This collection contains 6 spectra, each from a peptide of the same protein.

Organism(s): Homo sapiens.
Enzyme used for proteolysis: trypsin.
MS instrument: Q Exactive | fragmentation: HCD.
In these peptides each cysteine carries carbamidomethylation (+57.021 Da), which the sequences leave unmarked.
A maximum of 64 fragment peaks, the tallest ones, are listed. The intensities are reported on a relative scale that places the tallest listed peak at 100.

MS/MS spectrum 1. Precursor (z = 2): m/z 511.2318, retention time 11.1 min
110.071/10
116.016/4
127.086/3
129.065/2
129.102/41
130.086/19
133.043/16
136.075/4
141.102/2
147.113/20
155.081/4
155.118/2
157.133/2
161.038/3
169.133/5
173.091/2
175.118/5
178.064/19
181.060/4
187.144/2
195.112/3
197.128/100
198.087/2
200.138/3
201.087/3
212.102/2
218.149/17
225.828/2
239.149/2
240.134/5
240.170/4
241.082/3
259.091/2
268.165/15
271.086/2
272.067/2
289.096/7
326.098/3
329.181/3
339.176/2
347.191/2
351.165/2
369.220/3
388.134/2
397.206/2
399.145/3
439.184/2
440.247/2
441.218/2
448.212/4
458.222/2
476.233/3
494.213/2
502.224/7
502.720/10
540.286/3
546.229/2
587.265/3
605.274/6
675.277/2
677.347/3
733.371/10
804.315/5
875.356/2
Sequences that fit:
1. CQKEEEAK (99%)
Identified fragments:
110.071/10 unknown
116.016/4 unknown
127.086/3 unknown
129.065/2 unknown
129.102/41 y1-H2O
130.086/19 y1-NH3
133.043/16 a1
136.075/4 unknown
141.102/2 unknown
147.113/20 y1
155.081/4 unknown
155.118/2 unknown
157.133/2 unknown
161.038/3 unknown
169.133/5 unknown
173.091/2 unknown
175.118/5 unknown
178.064/19 unknown
181.060/4 unknown
187.144/2 unknown
195.112/3 unknown
197.128/100 unknown
198.087/2 unknown
200.138/3 y2-H2O
201.087/3 unknown
212.102/2 unknown
218.149/17 y2
225.828/2 unknown
239.149/2 unknown
240.134/5 unknown
240.170/4 unknown
241.082/3 unknown
259.091/2 unknown
268.165/15 unknown
271.086/2 b2-H2O
272.067/2 b2-NH3
289.096/7 b2
326.098/3 unknown
329.181/3 y3-H2O
339.176/2 unknown
347.191/2 y3
351.165/2 unknown
369.220/3 unknown
388.134/2 int(EEE)
397.206/2 unknown
399.145/3 unknown
439.184/2 unknown
440.247/2 unknown
441.218/2 unknown
448.212/4 unknown
458.222/2 y4-H2O
476.233/3 y4
494.213/2 unknown
502.224/7 p-H2O 2+
502.720/10 p-NH3 2+
540.286/3 unknown
546.229/2 b4
587.265/3 y5-H2O
605.274/6 y5
675.277/2 b5
677.347/3 unknown
733.371/10 y6
804.315/5 b6
875.356/2 b7

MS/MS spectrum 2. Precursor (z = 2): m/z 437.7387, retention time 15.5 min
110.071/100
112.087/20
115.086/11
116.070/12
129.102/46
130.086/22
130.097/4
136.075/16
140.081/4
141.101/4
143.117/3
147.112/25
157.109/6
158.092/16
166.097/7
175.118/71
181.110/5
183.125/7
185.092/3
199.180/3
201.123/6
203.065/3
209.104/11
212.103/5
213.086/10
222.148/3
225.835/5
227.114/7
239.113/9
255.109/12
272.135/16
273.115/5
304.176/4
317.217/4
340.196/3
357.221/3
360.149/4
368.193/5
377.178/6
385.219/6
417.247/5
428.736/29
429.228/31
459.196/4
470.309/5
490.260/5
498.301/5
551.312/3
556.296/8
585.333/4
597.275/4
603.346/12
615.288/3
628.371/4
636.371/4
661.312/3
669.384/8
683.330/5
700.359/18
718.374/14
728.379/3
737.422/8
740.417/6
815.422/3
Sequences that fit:
1. RDLISDR (99%)
Identified fragments:
110.071/100 unknown
112.087/20 imm. R-NH3
115.086/11 unknown
116.070/12 unknown
129.102/46 unknown
130.086/22 unknown
130.097/4 unknown
136.075/16 unknown
140.081/4 unknown
141.101/4 unknown
143.117/3 unknown
147.112/25 unknown
157.109/6 y1-H2O
158.092/16 y1-NH3
166.097/7 unknown
175.118/71 y1
181.110/5 unknown
183.125/7 unknown
185.092/3 unknown
199.180/3 unknown
201.123/6 unknown
203.065/3 unknown
209.104/11 unknown
212.103/5 unknown
213.086/10 unknown
222.148/3 unknown
225.835/5 unknown
227.114/7 unknown
239.113/9 unknown
255.109/12 b2-NH3
272.135/16 b2
273.115/5 y2-NH3
304.176/4 unknown
317.217/4 unknown
340.196/3 unknown
357.221/3 a3
360.149/4 y3-NH3
368.193/5 b3-NH3
377.178/6 y3
385.219/6 b3
417.247/5 unknown
428.736/29 p-H2O 2+
429.228/31 p-NH3 2+
459.196/4 unknown
470.309/5 a4
490.260/5 y4
498.301/5 b4
551.312/3 unknown
556.296/8 unknown
585.333/4 b5
597.275/4 unknown
603.346/12 y5
615.288/3 unknown
628.371/4 unknown
636.371/4 unknown
661.312/3 unknown
669.384/8 unknown
683.330/5 b6-NH3
700.359/18 b6
718.374/14 y6
728.379/3 unknown
737.422/8 unknown
740.417/6 unknown
815.422/3 unknown

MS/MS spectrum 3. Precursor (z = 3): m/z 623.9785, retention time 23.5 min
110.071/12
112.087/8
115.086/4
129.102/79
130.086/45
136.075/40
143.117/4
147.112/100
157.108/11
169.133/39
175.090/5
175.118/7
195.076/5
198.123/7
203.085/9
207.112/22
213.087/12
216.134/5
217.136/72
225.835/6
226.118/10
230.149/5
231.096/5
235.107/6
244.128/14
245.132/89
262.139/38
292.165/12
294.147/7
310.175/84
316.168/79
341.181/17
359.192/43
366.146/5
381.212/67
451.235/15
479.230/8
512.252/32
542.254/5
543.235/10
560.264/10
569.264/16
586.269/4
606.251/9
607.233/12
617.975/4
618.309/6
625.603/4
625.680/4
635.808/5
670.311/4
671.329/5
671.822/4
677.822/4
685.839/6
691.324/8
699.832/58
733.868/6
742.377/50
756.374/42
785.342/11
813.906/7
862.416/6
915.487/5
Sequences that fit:
1. RPAEDTDRETVAGIPN[Deamidated]K (99%)
Identified fragments:
110.071/12 unknown
112.087/8 imm. R-NH3
115.086/4 unknown
129.102/79 y1-H2O
130.086/45 y1-NH3
136.075/40 unknown
143.117/4 unknown
147.112/100 y1
157.108/11 unknown
169.133/39 unknown
175.090/5 unknown
175.118/7 unknown
195.076/5 unknown
198.123/7 unknown
203.085/9 unknown
207.112/22 unknown
213.087/12 unknown
216.134/5 unknown
217.136/72 unknown
225.835/6 unknown
226.118/10 unknown
230.149/5 unknown
231.096/5 unknown
235.107/6 unknown
244.128/14 y2-H2O
245.132/89 unknown
262.139/38 y2
292.165/12 unknown
294.147/7 unknown
310.175/84 unknown
316.168/79 unknown
341.181/17 y3-H2O
359.192/43 y3
366.146/5 unknown
381.212/67 unknown
451.235/15 unknown
479.230/8 unknown
512.252/32 unknown
542.254/5 unknown
543.235/10 unknown
560.264/10 unknown
569.264/16 b5
586.269/4 b10 2+
606.251/9 unknown
607.233/12 unknown
617.975/4 p-H2O 3+
618.309/6 p-NH3 3+
625.603/4 unknown
625.680/4 unknown
635.808/5 b11 2+
670.311/4 b6
671.329/5 b12 2+
671.822/4 unknown
677.822/4 unknown
685.839/6 unknown
691.324/8 b13-NH3 2+
699.832/58 b13 2+
733.868/6 unknown
742.377/50 unknown
756.374/42 b14 2+
785.342/11 b7
813.906/7 unknown
862.416/6 b16 2+
915.487/5 unknown

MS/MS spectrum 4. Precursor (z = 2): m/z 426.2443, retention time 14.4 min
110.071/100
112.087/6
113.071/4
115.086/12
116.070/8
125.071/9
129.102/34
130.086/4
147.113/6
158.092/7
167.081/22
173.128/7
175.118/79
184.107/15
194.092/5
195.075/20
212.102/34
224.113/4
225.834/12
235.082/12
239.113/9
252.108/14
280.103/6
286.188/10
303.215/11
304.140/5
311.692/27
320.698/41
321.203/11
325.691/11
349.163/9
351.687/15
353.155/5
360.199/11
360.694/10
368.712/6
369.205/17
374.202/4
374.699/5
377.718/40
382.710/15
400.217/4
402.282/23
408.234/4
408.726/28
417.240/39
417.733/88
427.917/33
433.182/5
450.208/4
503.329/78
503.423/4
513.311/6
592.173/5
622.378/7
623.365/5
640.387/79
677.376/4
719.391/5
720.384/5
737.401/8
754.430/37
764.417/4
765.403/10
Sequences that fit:
1. PNHTVKR (99%)
Identified fragments:
110.071/100 imm. H
112.087/6 imm. R-NH3
113.071/4 unknown
115.086/12 unknown
116.070/8 unknown
125.071/9 unknown
129.102/34 unknown
130.086/4 unknown
147.113/6 unknown
158.092/7 y1-NH3
167.081/22 unknown
173.128/7 unknown
175.118/79 y1
184.107/15 a2
194.092/5 b2-H2O
195.075/20 b2-NH3
212.102/34 b2
224.113/4 int(NH-CO)
225.834/12 unknown
235.082/12 unknown
239.113/9 int(HT)
252.108/14 int(NH)
280.103/6 unknown
286.188/10 y2-NH3
303.215/11 y2
304.140/5 unknown
311.692/27 y5-H2O 2+
320.698/41 y5 2+
321.203/11 unknown
325.691/11 unknown
349.163/9 b3
351.687/15 unknown
353.155/5 int(NHT)
360.199/11 unknown
360.694/10 unknown
368.712/6 y6-H2O 2+
369.205/17 y6-NH3 2+
374.202/4 unknown
374.699/5 unknown
377.718/40 y6 2+
382.710/15 unknown
400.217/4 unknown
402.282/23 y3
408.234/4 unknown
408.726/28 unknown
417.240/39 p-H2O 2+
417.733/88 p-NH3 2+
427.917/33 unknown
433.182/5 b4-NH3
450.208/4 b4
503.329/78 y4
503.423/4 unknown
513.311/6 unknown
592.173/5 unknown
622.378/7 y5-H2O
623.365/5 y5-NH3
640.387/79 y5
677.376/4 b6
719.391/5 unknown
720.384/5 unknown
737.401/8 y6-NH3
754.430/37 y6
764.417/4 unknown
765.403/10 unknown

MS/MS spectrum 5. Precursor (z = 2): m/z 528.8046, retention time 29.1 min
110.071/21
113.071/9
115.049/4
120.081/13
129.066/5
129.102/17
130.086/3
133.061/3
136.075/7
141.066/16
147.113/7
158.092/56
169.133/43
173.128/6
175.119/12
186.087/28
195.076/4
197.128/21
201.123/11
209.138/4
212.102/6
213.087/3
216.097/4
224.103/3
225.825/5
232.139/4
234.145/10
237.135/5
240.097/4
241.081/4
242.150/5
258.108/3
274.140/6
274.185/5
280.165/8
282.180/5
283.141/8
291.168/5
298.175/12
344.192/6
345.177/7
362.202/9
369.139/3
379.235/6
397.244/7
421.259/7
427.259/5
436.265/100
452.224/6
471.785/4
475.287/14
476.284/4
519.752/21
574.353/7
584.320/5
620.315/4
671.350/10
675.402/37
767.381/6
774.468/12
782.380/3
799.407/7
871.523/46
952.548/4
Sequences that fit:
1. NAPVTVIQSK (99%)
Identified fragments:
110.071/21 unknown
113.071/9 unknown
115.049/4 unknown
120.081/13 unknown
129.066/5 unknown
129.102/17 y1-H2O
130.086/3 y1-NH3
133.061/3 unknown
136.075/7 unknown
141.066/16 unknown
147.113/7 y1
158.092/56 a2
169.133/43 int(PV-CO)
173.128/6 int(VT-CO)
175.119/12 unknown
186.087/28 b2
195.076/4 unknown
197.128/21 int(PV)
201.123/11 int(VT)
209.138/4 unknown
212.102/6 unknown
213.087/3 unknown
216.097/4 int(QS)
224.103/3 unknown
225.825/5 unknown
232.139/4 unknown
234.145/10 y2
237.135/5 unknown
240.097/4 unknown
241.081/4 unknown
242.150/5 int(IQ)
258.108/3 unknown
274.140/6 unknown
274.185/5 unknown
280.165/8 int(PVT-H2O)
282.180/5 unknown
283.141/8 b3
291.168/5 unknown
298.175/12 int(PVT)
344.192/6 y3-H2O
345.177/7 y3-NH3
362.202/9 y3
369.139/3 unknown
379.235/6 unknown
397.244/7 int(PVTV)
421.259/7 unknown
427.259/5 y8-H2O 2+
436.265/100 y8 2+
452.224/6 unknown
471.785/4 y9 2+
475.287/14 y4
476.284/4 unknown
519.752/21 unknown
574.353/7 y5
584.320/5 unknown
620.315/4 unknown
671.350/10 unknown
675.402/37 y6
767.381/6 unknown
774.468/12 y7
782.380/3 unknown
799.407/7 unknown
871.523/46 y8
952.548/4 unknown

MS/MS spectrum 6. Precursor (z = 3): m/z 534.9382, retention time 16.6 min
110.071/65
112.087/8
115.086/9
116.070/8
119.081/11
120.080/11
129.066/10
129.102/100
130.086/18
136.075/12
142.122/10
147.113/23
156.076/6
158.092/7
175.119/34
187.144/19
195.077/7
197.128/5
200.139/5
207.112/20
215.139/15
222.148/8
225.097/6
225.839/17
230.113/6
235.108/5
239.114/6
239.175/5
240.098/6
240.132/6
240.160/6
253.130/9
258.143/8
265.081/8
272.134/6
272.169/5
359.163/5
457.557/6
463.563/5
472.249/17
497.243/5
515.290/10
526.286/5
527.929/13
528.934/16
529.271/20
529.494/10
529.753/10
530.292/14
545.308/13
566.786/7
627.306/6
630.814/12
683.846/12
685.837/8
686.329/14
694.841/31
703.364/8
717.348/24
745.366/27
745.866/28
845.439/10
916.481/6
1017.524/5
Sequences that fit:
1. ITQQDTAKGDQLER (99%)
Identified fragments:
110.071/65 unknown
112.087/8 imm. R-NH3
115.086/9 unknown
116.070/8 unknown
119.081/11 unknown
120.080/11 unknown
129.066/10 unknown
129.102/100 unknown
130.086/18 unknown
136.075/12 unknown
142.122/10 unknown
147.113/23 unknown
156.076/6 unknown
158.092/7 y1-NH3
175.119/34 y1
187.144/19 a2
195.077/7 unknown
197.128/5 b2-H2O
200.139/5 unknown
207.112/20 unknown
215.139/15 b2
222.148/8 unknown
225.097/6 unknown
225.839/17 unknown
230.113/6 unknown
235.108/5 unknown
239.114/6 unknown
239.175/5 unknown
240.098/6 unknown
240.132/6 unknown
240.160/6 unknown
253.130/9 unknown
258.143/8 unknown
265.081/8 unknown
272.134/6 unknown
272.169/5 unknown
359.163/5 unknown
457.557/6 unknown
463.563/5 y12 3+
472.249/17 b9 2+
497.243/5 y13 3+
515.290/10 unknown
526.286/5 unknown
527.929/13 unknown
528.934/16 p-H2O 3+
529.271/20 p-NH3 3+
529.494/10 unknown
529.753/10 b10 2+
530.292/14 unknown
545.308/13 y4
566.786/7 y10 2+
627.306/6 unknown
630.814/12 y11 2+
683.846/12 unknown
685.837/8 y12-H2O 2+
686.329/14 y12-NH3 2+
694.841/31 y12 2+
703.364/8 unknown
717.348/24 y6
745.366/27 y13 2+
745.866/28 y13 2+ isotope
845.439/10 y7
916.481/6 y8
1017.524/5 y9

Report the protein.
AT-rich interactive domain-containing protein 2 (ARID2, Q68CP9).